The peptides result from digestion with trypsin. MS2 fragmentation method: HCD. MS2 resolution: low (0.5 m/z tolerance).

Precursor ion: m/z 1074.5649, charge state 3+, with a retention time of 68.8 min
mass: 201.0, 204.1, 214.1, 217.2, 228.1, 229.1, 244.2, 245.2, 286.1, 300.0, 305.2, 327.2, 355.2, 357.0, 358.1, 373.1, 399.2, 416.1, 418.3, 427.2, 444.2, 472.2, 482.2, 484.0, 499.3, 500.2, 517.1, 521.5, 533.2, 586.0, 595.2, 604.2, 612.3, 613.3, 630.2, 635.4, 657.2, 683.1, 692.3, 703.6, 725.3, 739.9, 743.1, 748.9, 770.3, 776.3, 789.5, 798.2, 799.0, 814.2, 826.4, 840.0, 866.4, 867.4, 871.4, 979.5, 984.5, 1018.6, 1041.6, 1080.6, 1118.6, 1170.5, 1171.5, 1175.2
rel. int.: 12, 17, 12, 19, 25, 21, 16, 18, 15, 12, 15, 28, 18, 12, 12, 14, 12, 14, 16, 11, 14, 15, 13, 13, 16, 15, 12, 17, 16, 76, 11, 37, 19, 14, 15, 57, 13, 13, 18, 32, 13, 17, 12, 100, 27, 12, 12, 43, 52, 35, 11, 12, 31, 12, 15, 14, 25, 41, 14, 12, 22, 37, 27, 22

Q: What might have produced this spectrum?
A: AGIDKGDITLGEVLNVMPFGNTLYVADLTGK
Reliability: 0.99
Other possibilities: -

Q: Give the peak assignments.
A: 204.1: y2 | 214.1: a3 | 305.2: y3 | 357.0: b4 | 418.3: y4 | 521.5: b11 2+ | 533.2: y5 | 586.0: b12 2+ | 604.2: y6 | 635.4: b13 2+ | 657.2: b7 | 748.9: b15 2+ | 770.3: b8 | 789.5: b16-H2O 2+ | 798.2: b16 2+ | 814.2: y15 2+ | 866.4: y8 | 867.4: y8 13C | 871.4: b9 | 979.5: y9 | 984.5: b10 | 1080.6: y10 | 1170.5: b12 | 1171.5: b12 13C

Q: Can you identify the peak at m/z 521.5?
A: The ion b11 2+ gives the peak at m/z 521.5; it corresponds to the first 11 residues (AGIDKGDITLG), charge 2+.

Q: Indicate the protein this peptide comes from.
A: Trifunctional nucleotide phosphoesterase protein YfkN (yfkN, O34313), residues 1029 to 1059.

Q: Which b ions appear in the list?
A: b4, b7, b8, b9, b10, b11, b12, b13, b15 and b16.

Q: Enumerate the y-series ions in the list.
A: y2, y3, y4, y5, y6, y8, y9, y10 and y15.